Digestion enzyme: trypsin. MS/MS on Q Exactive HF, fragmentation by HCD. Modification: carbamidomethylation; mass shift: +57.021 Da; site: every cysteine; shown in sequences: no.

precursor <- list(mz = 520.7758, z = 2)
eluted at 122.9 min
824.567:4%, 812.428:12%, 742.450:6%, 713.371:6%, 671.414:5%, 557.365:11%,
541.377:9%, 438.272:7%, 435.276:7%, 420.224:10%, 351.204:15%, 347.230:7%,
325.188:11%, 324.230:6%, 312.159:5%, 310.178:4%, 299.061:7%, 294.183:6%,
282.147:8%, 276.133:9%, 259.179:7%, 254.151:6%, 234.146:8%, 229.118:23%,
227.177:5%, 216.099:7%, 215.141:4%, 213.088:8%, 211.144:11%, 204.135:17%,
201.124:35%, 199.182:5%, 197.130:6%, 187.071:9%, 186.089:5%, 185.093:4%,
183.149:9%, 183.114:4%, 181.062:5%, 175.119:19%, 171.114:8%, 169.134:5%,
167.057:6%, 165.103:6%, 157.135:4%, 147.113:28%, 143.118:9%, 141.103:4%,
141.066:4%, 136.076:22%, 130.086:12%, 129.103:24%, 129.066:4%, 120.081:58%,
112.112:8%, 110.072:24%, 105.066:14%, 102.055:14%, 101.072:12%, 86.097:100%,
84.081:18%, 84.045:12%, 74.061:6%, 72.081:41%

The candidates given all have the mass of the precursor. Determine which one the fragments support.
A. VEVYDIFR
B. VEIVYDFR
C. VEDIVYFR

Option: A; peptide: VEVYDIFR. b and y ions matched: 5 for A, 3 for B and 3 for C.

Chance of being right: 95%
Peak labels: 72.081 immonium V, 84.045 immonium E-H2O, 86.097 immonium L/I, 102.055 immonium E, 120.081 immonium F, 136.076 immonium Y, 175.119 y1+, 201.124 a2+, 229.118 b2+, 310.178 b3-H2O+, 435.276 y3+, 713.371 y5+, 812.428 y6+